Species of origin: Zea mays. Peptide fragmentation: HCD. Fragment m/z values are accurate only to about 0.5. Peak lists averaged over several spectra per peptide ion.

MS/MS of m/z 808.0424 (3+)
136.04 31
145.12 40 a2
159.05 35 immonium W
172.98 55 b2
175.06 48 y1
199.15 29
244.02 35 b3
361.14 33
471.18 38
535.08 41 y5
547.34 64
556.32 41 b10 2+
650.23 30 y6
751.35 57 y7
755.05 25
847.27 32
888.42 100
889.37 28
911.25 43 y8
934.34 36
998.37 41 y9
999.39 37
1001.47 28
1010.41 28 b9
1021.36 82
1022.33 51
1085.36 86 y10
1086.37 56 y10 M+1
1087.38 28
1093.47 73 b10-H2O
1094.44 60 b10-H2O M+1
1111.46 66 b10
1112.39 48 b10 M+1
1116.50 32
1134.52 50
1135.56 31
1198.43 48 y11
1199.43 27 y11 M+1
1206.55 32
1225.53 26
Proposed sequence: TAAWLHSDQTILSSC[Carbamidomethyl]TDM[Oxidation]GGVR - firm
PTMs: carbamidomethylation on C15 and oxidation on M18; Monoisotopic mass: 2421.1053 Da; Explained intensity: 54%